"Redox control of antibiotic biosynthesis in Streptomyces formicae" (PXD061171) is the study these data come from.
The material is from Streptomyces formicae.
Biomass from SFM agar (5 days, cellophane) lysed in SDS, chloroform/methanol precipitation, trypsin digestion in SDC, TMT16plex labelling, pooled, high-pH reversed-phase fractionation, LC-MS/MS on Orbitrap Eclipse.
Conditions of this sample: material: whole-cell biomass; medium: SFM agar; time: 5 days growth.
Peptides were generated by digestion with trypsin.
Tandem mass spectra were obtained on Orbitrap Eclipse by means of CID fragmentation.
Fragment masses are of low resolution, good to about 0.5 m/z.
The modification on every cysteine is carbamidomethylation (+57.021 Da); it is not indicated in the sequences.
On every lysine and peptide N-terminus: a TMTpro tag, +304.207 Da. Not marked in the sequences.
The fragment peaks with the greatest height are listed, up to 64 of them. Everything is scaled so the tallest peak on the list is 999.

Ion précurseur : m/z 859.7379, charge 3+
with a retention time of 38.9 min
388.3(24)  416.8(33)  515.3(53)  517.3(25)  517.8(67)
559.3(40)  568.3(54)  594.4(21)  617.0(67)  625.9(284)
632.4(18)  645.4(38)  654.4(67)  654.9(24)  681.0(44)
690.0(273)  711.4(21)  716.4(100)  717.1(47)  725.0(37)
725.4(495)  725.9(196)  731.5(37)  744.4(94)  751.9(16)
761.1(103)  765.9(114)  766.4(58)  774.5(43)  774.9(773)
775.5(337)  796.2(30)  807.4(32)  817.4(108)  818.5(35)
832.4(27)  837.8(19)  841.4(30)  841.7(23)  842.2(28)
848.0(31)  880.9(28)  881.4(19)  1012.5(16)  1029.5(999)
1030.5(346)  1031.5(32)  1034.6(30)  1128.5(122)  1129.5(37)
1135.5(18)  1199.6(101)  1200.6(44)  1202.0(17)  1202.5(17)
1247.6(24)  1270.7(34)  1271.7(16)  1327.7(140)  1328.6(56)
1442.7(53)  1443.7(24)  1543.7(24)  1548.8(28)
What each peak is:
m/z 388.3: y3
m/z 517.3: y4
m/z 632.4: y5
m/z 817.4: y7
m/z 1029.5: y9
m/z 515.3: y9^2+
m/z 1128.5: y10
m/z 1199.6: y11
m/z 1270.7: y12
m/z 1327.7: y13
m/z 1442.7: y14
m/z 1543.7: y15
m/z 594.4: b3
m/z 731.5: b4
m/z 832.4: b5
m/z 416.8: b5^2+
m/z 1034.6: b7
m/z 517.8: b7^2+
m/z 1135.5: b8
m/z 568.3: b8^2+
m/z 625.9: b9^2+
m/z 654.4: b10^2+
m/z 690.0: b11^2+
m/z 725.4: b12^2+
m/z 1548.8: b13
m/z 774.9: b13^2+
m/z 880.9: b15^2+
m/z 716.4: b12-H2O^2+
m/z 765.9: b13-H2O^2+
m/z 818.5: y7 isotope
m/z 1030.5: y9 isotope
m/z 1129.5: y10 isotope
m/z 1200.6: y11 isotope
m/z 1271.7: y12 isotope
m/z 1328.6: y13 isotope
m/z 1443.7: y14 isotope
Top candidate: TTSHTSDTN(deam)GAAVPDGQDENVR, very high
Formula: C97[13C]7H166N30[15N]2O44
Precursor error: +0.3 ppm
Explained intensity: 76%
Bonds covered: 14 of 21
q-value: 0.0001
Protein: Chorismate mutase I (KY5_1980c, A0A291Q628)
Precursor neutral mass: 2576.192 Da
Stretches of unproven order: T1-S3, S6-D7, P14-D15, G16-Q17, N20-R22